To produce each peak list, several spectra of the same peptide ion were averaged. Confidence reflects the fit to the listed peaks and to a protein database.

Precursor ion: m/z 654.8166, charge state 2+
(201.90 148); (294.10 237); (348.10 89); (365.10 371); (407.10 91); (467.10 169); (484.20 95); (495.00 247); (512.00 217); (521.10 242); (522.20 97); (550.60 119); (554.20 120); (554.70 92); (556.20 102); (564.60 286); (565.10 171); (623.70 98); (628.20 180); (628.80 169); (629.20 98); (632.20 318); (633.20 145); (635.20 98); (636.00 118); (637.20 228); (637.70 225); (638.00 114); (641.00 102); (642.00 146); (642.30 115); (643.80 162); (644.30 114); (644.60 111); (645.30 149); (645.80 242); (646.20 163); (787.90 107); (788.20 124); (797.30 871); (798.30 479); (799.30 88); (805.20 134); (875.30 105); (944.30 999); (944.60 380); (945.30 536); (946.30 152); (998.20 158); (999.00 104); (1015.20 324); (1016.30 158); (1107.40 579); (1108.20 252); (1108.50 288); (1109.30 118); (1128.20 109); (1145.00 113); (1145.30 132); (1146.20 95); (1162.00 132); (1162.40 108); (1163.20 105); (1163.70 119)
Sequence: SNYFFENLFK
Confidence: confident
Lower-ranked matches: none found
Formula: C64H85N13O17 | Calculated monoisotopic mass: 1307.6186 Da | Bond coverage: 7 of 9 | From protein: Catalase-peroxidase (katG, P13029) | Position in protein: 326-335 | Species: Escherichia coli
Explained peaks:
(201.90 148) [b2]; (294.10 237) [y2]; (348.10 89) [b3-NH3]; (365.10 371) [b3]; (407.10 91) [y3]; (467.10 169) [unassigned]; (484.20 95) [a4]; (495.00 247) [b4-NH3]; (512.00 217) [b4]; (521.10 242) [y4]; (522.20 97) [y4 M+1]; (550.60 119) [unassigned]; (554.20 120) [y8^2+]; (554.70 92) [unassigned]; (556.20 102) [unassigned]; (564.60 286) [unassigned]; (565.10 171) [unassigned]; (623.70 98) [unassigned]; (628.20 180) [unassigned]; (628.80 169) [unassigned]; (629.20 98) [unassigned]; (632.20 318) [unassigned]; (633.20 145) [unassigned]; (635.20 98) [unassigned]; (636.00 118) [unassigned]; (637.20 228) [unassigned]; (637.70 225) [unassigned]; (638.00 114) [unassigned]; (641.00 102) [unassigned]; (642.00 146) [unassigned]; (642.30 115) [unassigned]; (643.80 162) [unassigned]; (644.30 114) [unassigned]; (644.60 111) [unassigned]; (645.30 149) [unassigned]; (645.80 242) [precursor-H2O^2+]; (646.20 163) [unassigned]; (787.90 107) [unassigned]; (788.20 124) [b6]; (797.30 871) [y6]; (798.30 479) [y6 M+1]; (799.30 88) [unassigned]; (805.20 134) [unassigned]; (875.30 105) [unassigned]; (944.30 999) [y7]; (944.60 380) [unassigned]; (945.30 536) [unassigned]; (946.30 152) [unassigned]; (998.20 158) [b8-NH3]; (999.00 104) [unassigned]; (1015.20 324) [b8]; (1016.30 158) [b8 M+1]; (1107.40 579) [y8]; (1108.20 252) [unassigned]; (1108.50 288) [unassigned]; (1109.30 118) [unassigned]; (1128.20 109) [unassigned]; (1145.00 113) [unassigned]; (1145.30 132) [b9-NH3]; (1146.20 95) [b9-NH3 M+1]; (1162.00 132) [unassigned]; (1162.40 108) [b9]; (1163.20 105) [unassigned]; (1163.70 119) [unassigned]

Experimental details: Sample: Escherichia coli. Fragmentation used: CID. Fragments were measured at unit resolution, so match them within 0.5 m/z.